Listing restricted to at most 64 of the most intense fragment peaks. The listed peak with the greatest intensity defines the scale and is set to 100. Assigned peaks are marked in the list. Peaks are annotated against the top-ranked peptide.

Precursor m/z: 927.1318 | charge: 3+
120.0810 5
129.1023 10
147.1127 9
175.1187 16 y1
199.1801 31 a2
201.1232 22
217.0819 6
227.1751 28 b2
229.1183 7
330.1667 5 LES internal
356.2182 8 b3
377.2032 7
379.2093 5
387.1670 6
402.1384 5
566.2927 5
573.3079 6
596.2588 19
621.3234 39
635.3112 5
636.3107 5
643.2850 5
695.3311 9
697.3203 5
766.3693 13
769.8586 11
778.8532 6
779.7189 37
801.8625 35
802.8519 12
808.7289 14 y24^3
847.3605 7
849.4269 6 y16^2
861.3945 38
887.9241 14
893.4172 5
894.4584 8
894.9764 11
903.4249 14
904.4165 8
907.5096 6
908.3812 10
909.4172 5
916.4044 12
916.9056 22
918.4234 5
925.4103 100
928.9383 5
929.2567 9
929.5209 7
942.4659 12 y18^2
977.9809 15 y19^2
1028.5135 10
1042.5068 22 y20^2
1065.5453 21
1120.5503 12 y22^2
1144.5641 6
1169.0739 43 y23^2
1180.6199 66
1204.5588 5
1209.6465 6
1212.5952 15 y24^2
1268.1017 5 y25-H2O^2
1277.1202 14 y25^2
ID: LLESPGVEAGEGEAEKEEAGAQGRPLR (prob. 90%)
Formula: C116H191N35O44
Error: -1.7 ppm
Intensity explained: 26%
Bonds covered: 9 of 26
Protein match: Phostensin (PPP1R18, Q6NYC8)
Organism: Homo sapiens
Precursor neutral mass: 2778.374 Da
Residues whose order the peaks leave open: G6-V7, G10-E11, G12-L26

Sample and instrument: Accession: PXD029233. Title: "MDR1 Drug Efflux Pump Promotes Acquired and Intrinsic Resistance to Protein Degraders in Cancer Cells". Sample: Homo sapiens. Recorded for this sample: strain: SUM159; material: cancer cells; resistance: MZ1-resistant; extract: total proteome. Enzyme: trypsin. These are HCD spectra.